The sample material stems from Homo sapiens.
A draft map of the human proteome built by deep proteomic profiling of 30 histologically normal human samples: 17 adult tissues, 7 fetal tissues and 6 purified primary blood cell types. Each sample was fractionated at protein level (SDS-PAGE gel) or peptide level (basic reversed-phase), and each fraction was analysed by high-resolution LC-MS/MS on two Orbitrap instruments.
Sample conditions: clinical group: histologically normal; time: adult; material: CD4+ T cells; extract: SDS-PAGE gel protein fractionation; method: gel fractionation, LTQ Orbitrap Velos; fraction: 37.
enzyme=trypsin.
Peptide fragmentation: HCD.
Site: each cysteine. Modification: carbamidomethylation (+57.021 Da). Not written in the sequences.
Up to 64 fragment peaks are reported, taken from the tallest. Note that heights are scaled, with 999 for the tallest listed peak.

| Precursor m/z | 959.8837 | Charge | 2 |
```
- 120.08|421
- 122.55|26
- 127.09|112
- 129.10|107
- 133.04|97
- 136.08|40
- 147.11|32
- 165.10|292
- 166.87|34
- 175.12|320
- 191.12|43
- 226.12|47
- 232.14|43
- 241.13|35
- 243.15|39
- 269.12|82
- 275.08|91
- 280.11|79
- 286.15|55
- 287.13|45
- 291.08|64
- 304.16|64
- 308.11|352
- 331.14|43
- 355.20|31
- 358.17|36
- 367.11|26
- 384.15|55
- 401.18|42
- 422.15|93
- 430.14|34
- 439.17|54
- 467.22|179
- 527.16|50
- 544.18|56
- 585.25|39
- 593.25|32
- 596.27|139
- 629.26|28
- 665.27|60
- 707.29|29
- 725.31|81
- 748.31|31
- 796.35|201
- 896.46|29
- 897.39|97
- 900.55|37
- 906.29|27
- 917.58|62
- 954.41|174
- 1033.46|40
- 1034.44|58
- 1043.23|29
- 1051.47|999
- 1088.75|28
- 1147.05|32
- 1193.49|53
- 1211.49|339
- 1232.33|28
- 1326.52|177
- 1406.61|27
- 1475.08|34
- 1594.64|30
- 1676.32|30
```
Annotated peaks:
175.12 → y1
304.16 → y2
467.22 → y3
596.27 → y4
725.31 → y5
796.35 → y6
897.39 → y7
954.41 → y8
1051.47 → y9
1211.49 → y10
1326.52 → y11
308.11 → b2
422.15 → b3
593.25 → b4
286.15 → y2-18
287.13 → y2-17
707.29 → y5-18
1033.46 → y9-18
1034.44 → y9-17
1193.49 → y10-18
1594.64 → y13-17
280.11 → a2
275.08 → internal CN
401.18 → internal NK[Carbamyl]D
430.14 → internal DCPG
585.25 → internal PGTAEE
120.08 → Imm-F
133.04 → Imm-C(cam)
136.08 → Imm-Y
Matches:
- FCNK[Carbamyl]DCPGTAEEYER | good, 90%
Monoisotopic mass: 1917.7622 Da; Precursor mass error: -4.9 ppm; Explained intensity: 71%; Cleavages seen: 13 of 14; Source protein: Cytoplasmic FMR1-interacting protein 2 (CYFIP2, Q96F07); Neutral mass: 1917.753 Da